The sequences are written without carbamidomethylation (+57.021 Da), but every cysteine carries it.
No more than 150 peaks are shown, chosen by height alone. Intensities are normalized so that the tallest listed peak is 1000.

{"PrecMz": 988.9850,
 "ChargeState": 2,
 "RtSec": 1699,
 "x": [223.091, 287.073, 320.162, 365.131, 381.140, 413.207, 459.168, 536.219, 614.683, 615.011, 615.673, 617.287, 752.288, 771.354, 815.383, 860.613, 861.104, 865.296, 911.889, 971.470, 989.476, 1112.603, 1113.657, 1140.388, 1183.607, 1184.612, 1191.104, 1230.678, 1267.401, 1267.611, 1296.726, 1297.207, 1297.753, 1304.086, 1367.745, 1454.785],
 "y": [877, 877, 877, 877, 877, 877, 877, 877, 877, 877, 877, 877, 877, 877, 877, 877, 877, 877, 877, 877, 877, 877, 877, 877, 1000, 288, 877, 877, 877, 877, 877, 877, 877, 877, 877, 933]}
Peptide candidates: {"TFGCGSAIASSSYVTELVK": 0.90}
Calculated mass: 1975.9561 Da; Precursor error: -0.3 ppm; Share of listed intensity explained: 16%; Cleavages seen: 5 of 18; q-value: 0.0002; Neutral mass: 1975.955 Da; Order not fixed by the main ion series: T1-G5, S10-K19
Interpreted peaks: 1112.60 y10 | 1183.61 y11 +A | 1296.73 y12 +I | 1367.75 y13 +A | 1454.79 y14 +S | 1184.61 y11 isotope

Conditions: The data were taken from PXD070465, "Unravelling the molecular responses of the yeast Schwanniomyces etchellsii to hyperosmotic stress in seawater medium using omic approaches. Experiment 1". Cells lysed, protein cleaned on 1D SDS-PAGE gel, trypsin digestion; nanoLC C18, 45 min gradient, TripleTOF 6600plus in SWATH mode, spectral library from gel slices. Conditions of this sample: organism: Schwanniomyces etchellsii; strain: CECT 11406; material: yeast cells. Proteins were cut into peptides with trypsin. Run on TripleTOF 6600+.